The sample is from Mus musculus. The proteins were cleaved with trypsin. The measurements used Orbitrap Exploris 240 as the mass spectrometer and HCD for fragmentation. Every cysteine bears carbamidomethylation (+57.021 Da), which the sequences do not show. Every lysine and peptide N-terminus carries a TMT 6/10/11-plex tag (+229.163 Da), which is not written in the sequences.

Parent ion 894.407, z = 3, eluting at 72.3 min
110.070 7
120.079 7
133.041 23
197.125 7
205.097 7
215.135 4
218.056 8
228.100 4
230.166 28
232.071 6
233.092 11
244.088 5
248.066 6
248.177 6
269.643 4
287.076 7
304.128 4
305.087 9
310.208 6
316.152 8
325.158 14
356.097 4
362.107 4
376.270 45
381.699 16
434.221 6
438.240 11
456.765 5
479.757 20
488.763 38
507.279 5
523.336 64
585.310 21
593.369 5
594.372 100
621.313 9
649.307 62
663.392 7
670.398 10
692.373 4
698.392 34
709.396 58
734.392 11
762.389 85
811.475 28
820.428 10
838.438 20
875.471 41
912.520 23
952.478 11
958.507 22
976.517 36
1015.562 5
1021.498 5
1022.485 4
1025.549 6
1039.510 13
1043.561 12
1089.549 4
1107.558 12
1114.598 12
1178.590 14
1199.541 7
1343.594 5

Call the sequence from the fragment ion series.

For precursor m/z 894.407 and charge 3+: neutral mass 2680.199 Da.

Start at 19.018 (water plus a proton) and follow the y series from the C-terminus:
y1 376.270: +357.252 = K(+229.16)
y2 523.336: +147.066 = F
y3 594.372: +71.036 = A
y4 709.396: +115.024 = a mass that would fit D
y5 838.438: +129.042 = E
y6 952.478: +114.040 = N
y7 1039.510: +87.032 = S
y8 1199.541: +160.031 = C(+57.02)
y10 1343.594: +144.053 = a gap (could be G + S, in either order)
From the final y ion to the whole peptide (MH+): 1337.61 = a stretch that the mass alone does not identify

b ladder as read from the N-terminus, with a proton (1.007) as the base:
b2 434.221: +433.214 = a gap (could be G + M(+15.99), after taking off the terminal +229.16, in either order)
b4 649.307: +215.086 = a gap (could be N + T, or Q + S, in either order)
b5 762.389: +113.082 = L/I
b6 875.471: +113.082 = L/I
b7 976.517: +101.046 = T
b8 1107.558: +131.041 = M
b9 1178.590: +71.032 = A

Between the cleavages of b 1178.590 and y 1343.594, by the precursor mass: 160.03 = C(+57.02)

Together the steps give <gap 433.214><gap 215.086>LLTMAC<gap 144.053>CSNE<gap 115.024>AFK, with each open stretch written as its mass. Any L could be I.

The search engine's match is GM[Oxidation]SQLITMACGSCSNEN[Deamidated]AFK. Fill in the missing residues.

[TMT6plex]-GM[Oxidation] accounts for the 433.214 gap (calc. 433.220).
SQ accounts for the 215.086 gap (calc. 215.091).
GS accounts for the 144.053 gap (calc. 144.053).
N[Deamidated] accounts for the 115.024 gap (calc. 115.027).
Calculated mass 2680.237 Da; observed 2680.199 Da.

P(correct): 99%
Marked peaks:
mz,ion
120.079,Imm-F
133.041,Imm-C(cam)
197.125,int. IT-H2O
205.097,int. TM-CO
215.135,int. IT
218.056,int. CG
230.166,intact tag
232.071,int. AC
233.092,int. TM
244.088,int. NE
248.066,int. SC
287.076,int. CGS-H2O
304.128,int. TMA
305.087,int. CGS
362.107,int. CSN
376.270,y1
434.221,b2
523.336,y2
585.310,b4-CH4SO
594.372,y3
621.313,a4
649.307,b4
692.373,y4-NH3
698.392,b5-CH4SO
709.396,y4
734.392,a5
762.389,b5
811.475,b6-CH4SO
820.428,y5-H2O
838.438,y5
875.471,b6
912.520,b7-CH4SO
952.478,y6
958.507,b7-H2O
976.517,b7
1021.498,y7-H2O
1022.485,y7-NH3
1039.510,y7
1043.561,b8-CH4SO
1089.549,b8-H2O
1107.558,b8
1114.598,b9-CH4SO
1178.590,b9
1199.541,y8
1343.594,y10